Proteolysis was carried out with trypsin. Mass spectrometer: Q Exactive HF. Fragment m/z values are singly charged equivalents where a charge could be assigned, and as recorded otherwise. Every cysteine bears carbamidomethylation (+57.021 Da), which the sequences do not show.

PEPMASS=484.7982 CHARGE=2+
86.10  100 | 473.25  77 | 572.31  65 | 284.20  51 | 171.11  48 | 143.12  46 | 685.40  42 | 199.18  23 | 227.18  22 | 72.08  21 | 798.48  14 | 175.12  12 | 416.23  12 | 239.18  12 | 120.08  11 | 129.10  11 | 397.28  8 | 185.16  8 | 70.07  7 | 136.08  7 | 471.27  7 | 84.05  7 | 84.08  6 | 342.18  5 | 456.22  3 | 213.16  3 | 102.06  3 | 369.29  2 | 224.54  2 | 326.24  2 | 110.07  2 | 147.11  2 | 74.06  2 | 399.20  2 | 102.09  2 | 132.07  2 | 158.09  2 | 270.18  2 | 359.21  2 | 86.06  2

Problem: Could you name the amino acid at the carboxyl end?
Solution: R, that is, arginine.

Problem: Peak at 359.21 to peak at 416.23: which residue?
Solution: The gap is 57.02, which matches glycine (G), residue mass 57.02.

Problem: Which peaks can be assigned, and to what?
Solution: {"y1": 175.12, "y3": 359.21, "y4": 416.23, "y5": 473.25, "y6": 572.31, "y7": 685.40, "y8": 798.48, "b2": 171.11, "b3": 284.20, "b4": 397.28, "y1-NH3": 158.09, "y3-NH3": 342.18, "y4-NH3": 399.20, "y5-NH3": 456.22, "a2": 143.12, "a4": 369.29, "internal VI-CO": 185.16, "internal IL-CO": 199.18, "internal VI": 213.16, "internal IL": 227.18, "internal LVG": 270.18, "internal VIL": 326.24, "imm(P)": 70.07, "imm(V)": 72.08, "imm(L/I)": 86.10}

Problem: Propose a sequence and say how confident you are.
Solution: AVILVGGPSR
ID confidence: secure

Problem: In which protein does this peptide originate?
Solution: Mannose-1-phosphate guanyltransferase (BJF96_g8063, A0A2J8DF84), residues 19 to 28.